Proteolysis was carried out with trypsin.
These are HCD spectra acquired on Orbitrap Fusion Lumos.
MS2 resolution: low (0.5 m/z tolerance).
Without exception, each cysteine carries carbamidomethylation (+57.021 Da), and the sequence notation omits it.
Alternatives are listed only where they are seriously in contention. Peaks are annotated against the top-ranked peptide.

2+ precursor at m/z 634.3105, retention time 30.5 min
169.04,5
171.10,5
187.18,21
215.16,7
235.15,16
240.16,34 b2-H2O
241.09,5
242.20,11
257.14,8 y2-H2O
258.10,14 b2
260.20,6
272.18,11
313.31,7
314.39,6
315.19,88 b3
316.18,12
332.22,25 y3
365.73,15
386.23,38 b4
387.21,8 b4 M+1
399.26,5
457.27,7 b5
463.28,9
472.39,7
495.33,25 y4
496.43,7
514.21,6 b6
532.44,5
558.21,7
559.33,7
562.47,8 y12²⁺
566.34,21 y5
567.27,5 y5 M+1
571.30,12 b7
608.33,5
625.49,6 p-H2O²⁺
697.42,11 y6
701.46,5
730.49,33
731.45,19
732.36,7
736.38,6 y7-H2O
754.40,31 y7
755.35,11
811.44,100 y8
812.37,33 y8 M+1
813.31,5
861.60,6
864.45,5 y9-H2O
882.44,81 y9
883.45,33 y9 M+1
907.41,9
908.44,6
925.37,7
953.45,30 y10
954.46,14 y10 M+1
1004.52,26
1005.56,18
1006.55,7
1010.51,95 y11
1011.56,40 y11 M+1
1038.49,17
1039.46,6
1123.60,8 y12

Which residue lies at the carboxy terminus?
It is lysine (K).

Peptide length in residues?
Residues: 13.

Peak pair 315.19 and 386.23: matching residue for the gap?
The distance between the peaks is 71.04, which fits the residue mass of alanine (A), 71.04.

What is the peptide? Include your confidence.
[Carbamyl]-TIGAAGGMAYGQK
Confidence: 90%

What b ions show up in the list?
b2, b3, b4, b5, b6 and b7.

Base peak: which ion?
m/z 811.44 is labelled y8, which refers to the last 8 residues (GGMAYGQK), charge 1+.